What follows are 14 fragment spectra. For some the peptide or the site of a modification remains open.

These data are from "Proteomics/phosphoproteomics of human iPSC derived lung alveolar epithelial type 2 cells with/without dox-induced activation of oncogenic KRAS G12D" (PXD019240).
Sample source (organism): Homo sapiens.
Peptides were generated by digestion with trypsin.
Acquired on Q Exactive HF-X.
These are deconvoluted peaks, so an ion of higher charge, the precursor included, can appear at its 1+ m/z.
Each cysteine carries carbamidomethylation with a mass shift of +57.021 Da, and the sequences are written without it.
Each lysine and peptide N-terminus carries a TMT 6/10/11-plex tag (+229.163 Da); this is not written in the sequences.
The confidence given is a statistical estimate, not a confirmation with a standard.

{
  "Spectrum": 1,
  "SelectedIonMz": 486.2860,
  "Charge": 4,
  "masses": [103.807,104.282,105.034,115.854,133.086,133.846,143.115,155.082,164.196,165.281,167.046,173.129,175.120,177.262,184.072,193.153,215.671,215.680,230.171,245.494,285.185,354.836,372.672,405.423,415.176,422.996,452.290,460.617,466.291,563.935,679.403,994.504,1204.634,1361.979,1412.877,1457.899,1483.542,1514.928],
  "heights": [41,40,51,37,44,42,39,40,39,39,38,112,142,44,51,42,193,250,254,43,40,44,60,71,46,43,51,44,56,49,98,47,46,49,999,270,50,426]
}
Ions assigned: 175.120 (y1), 1457.899 (b10), 230.171 (whole tag)
Best hit: NTLLYTLRRPYFR, low

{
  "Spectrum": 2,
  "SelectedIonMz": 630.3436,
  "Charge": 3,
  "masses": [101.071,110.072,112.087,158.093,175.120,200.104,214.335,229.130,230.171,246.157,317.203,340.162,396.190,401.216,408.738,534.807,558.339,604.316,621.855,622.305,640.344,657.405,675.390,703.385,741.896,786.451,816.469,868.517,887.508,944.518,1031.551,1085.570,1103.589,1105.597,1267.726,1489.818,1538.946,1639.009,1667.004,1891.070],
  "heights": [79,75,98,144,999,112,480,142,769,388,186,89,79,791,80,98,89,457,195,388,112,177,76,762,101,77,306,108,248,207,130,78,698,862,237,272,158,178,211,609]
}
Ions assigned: 175.120 (y1), 401.216 (y3), 1267.726 (y9), 622.305 (b3), 158.093 (y1-NH3), 112.087 (immonium R-NH3), 230.171 (whole tag)
Best hit: NYDPKVTPDPER, low

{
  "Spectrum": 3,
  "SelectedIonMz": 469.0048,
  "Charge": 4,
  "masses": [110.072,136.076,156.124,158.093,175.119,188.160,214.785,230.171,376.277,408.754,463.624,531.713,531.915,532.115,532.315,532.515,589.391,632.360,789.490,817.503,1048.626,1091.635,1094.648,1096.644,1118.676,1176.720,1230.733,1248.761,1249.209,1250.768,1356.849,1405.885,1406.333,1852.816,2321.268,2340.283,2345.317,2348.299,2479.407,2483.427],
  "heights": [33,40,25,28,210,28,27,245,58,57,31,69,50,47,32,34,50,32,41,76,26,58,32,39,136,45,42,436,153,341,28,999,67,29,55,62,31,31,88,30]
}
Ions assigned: 175.119 (y1), 1118.676 (b5), 158.093 (y1-NH3), 136.076 (immonium Y), 230.171 (whole tag)
Best hit: KRPYDQYSSDR, low

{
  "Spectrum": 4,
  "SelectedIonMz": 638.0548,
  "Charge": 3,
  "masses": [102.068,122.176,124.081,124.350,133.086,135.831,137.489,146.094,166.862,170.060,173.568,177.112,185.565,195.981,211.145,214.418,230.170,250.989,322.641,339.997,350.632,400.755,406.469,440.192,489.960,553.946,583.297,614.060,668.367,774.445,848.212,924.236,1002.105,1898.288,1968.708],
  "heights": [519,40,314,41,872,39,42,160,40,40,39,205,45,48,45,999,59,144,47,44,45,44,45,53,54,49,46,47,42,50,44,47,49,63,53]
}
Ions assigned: no ion series assigned
Best hit: none found

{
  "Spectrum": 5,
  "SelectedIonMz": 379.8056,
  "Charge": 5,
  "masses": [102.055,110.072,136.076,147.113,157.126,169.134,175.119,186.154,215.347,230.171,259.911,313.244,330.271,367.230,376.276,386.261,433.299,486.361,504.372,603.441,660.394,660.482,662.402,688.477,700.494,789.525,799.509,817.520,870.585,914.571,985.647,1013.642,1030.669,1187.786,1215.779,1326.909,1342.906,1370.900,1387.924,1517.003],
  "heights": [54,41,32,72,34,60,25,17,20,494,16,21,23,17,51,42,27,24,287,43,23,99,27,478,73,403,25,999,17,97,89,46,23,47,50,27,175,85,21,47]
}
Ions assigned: no ion series assigned
Best hit: no confident match

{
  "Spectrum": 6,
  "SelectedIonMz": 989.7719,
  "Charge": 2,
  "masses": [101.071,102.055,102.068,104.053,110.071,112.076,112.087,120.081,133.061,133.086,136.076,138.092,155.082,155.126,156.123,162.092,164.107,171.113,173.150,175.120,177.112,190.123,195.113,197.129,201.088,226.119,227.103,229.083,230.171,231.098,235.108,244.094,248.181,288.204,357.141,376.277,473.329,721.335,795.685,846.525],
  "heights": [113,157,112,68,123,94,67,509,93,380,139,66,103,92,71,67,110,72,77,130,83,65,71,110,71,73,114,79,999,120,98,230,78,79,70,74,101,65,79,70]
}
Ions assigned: no ion series assigned
Best hit: none found

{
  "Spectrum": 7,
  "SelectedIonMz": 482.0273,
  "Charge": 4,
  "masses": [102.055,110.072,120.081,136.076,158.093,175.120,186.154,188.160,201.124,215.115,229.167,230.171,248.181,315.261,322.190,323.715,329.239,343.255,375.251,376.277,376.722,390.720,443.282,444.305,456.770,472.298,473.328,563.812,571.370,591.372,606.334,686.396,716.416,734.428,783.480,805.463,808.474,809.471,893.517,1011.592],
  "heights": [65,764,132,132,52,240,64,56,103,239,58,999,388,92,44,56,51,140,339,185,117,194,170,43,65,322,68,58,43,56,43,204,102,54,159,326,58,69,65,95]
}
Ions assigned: no ion series assigned
Best hit: unassigned

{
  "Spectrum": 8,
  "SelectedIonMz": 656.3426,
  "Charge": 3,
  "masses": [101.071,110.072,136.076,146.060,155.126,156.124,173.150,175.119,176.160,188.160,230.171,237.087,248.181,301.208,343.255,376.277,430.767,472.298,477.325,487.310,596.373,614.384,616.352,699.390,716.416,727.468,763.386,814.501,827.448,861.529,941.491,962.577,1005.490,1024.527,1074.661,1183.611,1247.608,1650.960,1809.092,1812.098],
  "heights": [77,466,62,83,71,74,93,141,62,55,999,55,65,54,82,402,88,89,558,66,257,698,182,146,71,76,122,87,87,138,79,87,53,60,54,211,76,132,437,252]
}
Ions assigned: 376.277 (y1), 343.255 (b1), 487.310 (b3), 616.352 (b4), 1247.608 (y8-NH3), 110.072 (immonium H), 230.171 (whole tag)
Best hit: LGSESMTHSEM[Oxidation]RK, very low; else LGSESM[Oxidation]THSEMRK, very low

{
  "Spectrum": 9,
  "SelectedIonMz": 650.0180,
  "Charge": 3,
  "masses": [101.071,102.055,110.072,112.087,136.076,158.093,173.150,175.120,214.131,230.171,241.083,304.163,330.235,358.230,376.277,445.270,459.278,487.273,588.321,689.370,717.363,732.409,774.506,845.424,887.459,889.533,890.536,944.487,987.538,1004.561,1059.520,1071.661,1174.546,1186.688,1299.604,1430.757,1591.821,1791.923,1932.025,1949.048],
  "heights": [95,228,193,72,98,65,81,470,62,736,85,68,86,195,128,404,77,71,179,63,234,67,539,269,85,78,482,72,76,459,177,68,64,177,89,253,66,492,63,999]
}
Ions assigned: no ion series assigned
Best hit: unassigned

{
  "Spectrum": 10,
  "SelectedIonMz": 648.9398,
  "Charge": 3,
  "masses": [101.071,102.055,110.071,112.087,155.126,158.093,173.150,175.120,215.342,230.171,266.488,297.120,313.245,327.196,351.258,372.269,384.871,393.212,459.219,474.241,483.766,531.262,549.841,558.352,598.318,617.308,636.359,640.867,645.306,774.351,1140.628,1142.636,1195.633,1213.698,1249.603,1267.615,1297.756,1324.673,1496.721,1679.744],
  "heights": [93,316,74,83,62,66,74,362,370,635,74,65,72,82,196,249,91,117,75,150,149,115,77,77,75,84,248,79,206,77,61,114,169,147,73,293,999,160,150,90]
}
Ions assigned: no ion series assigned
Best hit: none found

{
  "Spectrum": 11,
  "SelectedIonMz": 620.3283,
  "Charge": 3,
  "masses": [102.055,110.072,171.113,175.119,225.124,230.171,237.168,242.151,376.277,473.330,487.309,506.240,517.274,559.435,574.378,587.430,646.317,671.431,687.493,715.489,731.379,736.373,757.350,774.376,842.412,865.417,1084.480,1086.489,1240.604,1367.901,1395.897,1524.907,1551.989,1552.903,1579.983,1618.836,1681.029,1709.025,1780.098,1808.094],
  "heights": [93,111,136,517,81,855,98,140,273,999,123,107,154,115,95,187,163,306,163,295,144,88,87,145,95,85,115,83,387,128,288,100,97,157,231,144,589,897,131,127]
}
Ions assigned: no ion series assigned
Best hit: not identified

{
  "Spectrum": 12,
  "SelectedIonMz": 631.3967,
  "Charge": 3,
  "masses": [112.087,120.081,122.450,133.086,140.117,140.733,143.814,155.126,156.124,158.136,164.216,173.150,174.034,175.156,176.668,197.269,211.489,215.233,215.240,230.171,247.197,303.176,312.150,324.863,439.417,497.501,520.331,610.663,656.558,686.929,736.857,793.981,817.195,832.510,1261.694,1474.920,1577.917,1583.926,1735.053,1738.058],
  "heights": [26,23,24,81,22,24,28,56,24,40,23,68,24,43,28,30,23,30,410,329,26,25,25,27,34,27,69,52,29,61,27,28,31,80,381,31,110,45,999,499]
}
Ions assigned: 520.331 (y3), 686.929 (b8^2), 230.171 (whole tag)
Best hit: AGGKAGKDSGK, very low

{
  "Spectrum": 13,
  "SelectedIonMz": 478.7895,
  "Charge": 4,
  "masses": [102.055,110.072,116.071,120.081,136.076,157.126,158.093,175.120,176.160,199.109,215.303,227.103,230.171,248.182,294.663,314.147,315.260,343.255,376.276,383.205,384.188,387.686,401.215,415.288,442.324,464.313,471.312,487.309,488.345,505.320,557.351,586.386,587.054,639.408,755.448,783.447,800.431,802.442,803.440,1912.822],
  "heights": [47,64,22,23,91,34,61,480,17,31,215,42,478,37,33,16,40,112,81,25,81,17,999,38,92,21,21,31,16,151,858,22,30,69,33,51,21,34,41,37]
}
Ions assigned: no ion series assigned
Best hit: no reliable match

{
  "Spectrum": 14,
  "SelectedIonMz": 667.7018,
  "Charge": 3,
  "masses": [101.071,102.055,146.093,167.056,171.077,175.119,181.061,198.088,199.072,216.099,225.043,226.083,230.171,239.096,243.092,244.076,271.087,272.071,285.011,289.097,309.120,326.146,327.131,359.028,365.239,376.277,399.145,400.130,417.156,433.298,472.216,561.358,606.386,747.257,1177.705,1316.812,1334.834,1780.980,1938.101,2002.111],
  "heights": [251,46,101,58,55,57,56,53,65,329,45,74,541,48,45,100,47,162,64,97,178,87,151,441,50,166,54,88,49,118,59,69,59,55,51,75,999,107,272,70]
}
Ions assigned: no ion series assigned
Best hit: no peptide assigned